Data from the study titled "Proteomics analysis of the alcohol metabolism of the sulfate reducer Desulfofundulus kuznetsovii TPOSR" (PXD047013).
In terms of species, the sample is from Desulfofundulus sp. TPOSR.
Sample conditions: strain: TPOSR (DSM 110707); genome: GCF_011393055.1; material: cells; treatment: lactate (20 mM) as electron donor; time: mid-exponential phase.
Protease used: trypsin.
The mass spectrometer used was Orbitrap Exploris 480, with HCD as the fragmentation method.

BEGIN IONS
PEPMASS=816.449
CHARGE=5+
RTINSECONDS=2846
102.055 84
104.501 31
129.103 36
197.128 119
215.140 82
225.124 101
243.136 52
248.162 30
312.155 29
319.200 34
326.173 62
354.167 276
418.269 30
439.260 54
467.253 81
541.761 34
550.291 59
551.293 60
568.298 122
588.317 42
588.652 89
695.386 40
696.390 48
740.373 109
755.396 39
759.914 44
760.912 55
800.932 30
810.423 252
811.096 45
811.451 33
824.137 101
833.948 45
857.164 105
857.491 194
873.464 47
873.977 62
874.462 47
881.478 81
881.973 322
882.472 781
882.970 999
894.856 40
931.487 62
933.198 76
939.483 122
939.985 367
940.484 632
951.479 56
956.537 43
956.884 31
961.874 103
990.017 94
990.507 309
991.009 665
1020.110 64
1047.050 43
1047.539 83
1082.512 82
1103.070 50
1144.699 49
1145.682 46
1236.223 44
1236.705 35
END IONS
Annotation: 824.137 = y21+++ | 857.164 = y22+++ +V | 894.856 = y23+++ +L | 961.874 = y25+++ +SN | 740.373 = b6 | 951.479 = b9 +PGG | 1082.512 = b10 +M | 541.761 = b10++ | 755.396 = b14++ | 568.298 = y5-NH3 | 312.155 = b5-H2O++ | 102.055 = Imm-E | 857.491 = y22+++ 13C
Candidate sequences:
* VFEHQVPGGMISNLVTQLEEQKALHRLPEVLAEIPR [0.60]
Precursor neutral mass: 4077.209 Da